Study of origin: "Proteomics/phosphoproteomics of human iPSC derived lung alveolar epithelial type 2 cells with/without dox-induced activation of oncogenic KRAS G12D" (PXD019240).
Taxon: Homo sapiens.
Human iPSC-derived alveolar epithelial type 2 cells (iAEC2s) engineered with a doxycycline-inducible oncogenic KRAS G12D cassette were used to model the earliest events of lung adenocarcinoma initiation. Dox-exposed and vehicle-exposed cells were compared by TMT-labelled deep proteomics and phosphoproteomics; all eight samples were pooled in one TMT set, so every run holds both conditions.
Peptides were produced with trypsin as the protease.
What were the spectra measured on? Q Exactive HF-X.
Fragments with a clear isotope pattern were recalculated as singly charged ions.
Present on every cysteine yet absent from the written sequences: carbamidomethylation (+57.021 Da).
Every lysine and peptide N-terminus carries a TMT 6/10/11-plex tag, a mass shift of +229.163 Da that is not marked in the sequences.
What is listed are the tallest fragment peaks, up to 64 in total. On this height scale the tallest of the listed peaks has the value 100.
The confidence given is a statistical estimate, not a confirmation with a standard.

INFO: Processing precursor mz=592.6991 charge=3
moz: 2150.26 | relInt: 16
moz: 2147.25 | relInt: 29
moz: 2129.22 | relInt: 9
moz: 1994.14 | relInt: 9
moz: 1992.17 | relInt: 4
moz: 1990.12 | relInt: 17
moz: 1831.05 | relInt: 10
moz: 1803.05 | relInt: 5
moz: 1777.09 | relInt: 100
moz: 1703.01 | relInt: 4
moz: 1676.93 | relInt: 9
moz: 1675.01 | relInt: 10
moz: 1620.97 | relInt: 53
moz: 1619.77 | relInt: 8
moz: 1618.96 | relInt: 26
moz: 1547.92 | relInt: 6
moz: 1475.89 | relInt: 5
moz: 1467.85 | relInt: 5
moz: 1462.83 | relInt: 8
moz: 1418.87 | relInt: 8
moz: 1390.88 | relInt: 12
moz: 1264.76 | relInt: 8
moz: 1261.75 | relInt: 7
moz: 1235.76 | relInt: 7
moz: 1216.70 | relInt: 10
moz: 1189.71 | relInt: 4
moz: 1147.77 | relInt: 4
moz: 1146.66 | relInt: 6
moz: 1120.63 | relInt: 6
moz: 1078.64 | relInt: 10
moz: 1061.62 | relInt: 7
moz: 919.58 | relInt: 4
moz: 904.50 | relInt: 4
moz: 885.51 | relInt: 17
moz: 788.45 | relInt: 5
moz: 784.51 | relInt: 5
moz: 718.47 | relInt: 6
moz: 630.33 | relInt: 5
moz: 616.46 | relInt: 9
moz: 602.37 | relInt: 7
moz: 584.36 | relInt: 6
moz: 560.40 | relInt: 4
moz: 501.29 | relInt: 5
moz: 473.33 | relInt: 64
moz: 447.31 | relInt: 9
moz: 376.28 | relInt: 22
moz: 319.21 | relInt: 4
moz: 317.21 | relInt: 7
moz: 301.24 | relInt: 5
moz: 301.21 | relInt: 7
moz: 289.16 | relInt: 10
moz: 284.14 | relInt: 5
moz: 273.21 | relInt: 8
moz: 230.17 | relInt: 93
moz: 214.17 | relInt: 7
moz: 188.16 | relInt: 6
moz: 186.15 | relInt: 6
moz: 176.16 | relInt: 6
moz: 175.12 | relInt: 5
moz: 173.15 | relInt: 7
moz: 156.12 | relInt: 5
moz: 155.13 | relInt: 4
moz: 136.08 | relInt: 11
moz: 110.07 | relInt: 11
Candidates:
#1 AAEEAKSAIAK | 0.90
Precursor error: -0.4 ppm; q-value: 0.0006; From protein: Radixin (RDX, P35241); Residues: 395-405; Organism: Homo sapiens; Measured neutral mass: 1775.075 Da; Residues the ladder does not order: A2-E3, A5-K6, S7-A8
Peak annotations: 230.17 is cleaved tag; 273.21 is a1; 301.21 is b1; 376.28 is y1; 447.31 is y2; 501.29 is b3; 560.40 is y3; 630.33 is b4; 718.47 is y5; 1216.70 is b8; 1475.89 is y10